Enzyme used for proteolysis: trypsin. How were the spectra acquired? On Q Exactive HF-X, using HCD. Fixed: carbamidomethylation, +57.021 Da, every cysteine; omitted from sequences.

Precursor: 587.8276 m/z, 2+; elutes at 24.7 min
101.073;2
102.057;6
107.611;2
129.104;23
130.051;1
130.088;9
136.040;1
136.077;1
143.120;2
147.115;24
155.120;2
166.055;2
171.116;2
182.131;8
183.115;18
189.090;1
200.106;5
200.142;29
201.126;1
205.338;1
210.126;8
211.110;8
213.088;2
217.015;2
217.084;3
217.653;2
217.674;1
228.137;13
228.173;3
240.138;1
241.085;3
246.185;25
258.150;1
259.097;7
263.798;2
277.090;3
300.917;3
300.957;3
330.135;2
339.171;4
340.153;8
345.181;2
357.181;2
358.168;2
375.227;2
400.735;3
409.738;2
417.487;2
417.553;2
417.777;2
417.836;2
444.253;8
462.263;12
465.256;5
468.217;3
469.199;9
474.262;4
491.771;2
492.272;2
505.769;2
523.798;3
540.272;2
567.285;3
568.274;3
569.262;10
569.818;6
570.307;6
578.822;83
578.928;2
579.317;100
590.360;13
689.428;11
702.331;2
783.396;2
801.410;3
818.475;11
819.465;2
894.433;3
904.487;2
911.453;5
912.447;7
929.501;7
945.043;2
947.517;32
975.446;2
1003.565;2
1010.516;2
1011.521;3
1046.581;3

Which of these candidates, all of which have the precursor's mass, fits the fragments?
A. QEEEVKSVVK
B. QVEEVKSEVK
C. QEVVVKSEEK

B, peptide QVEEVKSEVK.

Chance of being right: 0.99
Peak identities: a1 = 101.073, Imm-E = 102.057, y1-18 = 129.104, y1-17 = 130.088, y1 = 147.115, SE-28 internal = 189.090, a2 = 200.142, b2-18 = 210.126, b2-17 = 211.110, SE internal = 217.084, b2 = 228.137, y2-18 = 228.173, EE-18 internal = 241.085, y2 = 246.185, EE internal = 259.097, b3-18 = 339.171, b3-17 = 340.153, KSE internal = 345.181, b3 = 357.181, VEE internal = 358.168, y3 = 375.227, y7-18^2 = 400.735, y7^2 = 409.738, y4-18 = 444.253, y4 = 462.263, y8-18^2 = 465.256, b4-18 = 468.217, b4-17 = 469.199, y8^2 = 474.262, b9-18^2 = 505.769, y9^2 = 523.798, b5-18 = 567.285, b5-17 = 568.274, precursor-18^2 = 578.822, precursor-17^2 = 579.317, y5 = 590.360, y6 = 689.428, b7-17 = 783.396, y7 = 818.475, b8-18 = 911.453, b8-17 = 912.447, y8-18 = 929.501, y8 = 947.517, b9-17 = 1011.521, y9 = 1046.581